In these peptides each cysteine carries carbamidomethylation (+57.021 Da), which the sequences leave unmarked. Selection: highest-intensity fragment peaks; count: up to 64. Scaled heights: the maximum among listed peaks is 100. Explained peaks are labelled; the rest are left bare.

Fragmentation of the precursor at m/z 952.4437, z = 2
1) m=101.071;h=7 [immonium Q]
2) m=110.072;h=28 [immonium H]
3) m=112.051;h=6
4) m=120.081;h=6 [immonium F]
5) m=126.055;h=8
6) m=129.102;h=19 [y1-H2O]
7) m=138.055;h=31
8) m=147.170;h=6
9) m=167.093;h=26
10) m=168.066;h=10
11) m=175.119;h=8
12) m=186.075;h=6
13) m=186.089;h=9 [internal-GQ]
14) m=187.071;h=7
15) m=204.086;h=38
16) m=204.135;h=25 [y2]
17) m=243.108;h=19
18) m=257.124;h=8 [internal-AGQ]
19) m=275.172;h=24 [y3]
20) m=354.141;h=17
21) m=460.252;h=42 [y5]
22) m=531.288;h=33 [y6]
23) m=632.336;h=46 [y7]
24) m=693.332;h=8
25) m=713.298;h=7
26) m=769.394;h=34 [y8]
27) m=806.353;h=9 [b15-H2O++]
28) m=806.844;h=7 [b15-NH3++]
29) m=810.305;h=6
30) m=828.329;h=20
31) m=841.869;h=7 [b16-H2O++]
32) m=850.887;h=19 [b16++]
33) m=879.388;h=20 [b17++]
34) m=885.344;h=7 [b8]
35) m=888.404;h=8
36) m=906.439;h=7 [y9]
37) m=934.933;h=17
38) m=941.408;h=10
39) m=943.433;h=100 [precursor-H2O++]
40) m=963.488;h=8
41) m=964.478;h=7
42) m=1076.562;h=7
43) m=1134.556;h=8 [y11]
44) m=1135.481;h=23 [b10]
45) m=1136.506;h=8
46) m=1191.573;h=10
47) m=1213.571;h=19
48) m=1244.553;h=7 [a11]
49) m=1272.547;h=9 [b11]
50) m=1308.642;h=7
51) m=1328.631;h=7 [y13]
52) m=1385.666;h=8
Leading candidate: [Carbamyl]-EAGQFGHDIHHTAGQAGK
Reliability: medium
Observed mass: 1902.873 Da

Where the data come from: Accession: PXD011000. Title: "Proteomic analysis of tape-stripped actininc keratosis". The specimen is from Homo sapiens. The proteins had been digested by trypsin. Spectra from Q Exactive, fragmentation method HCD.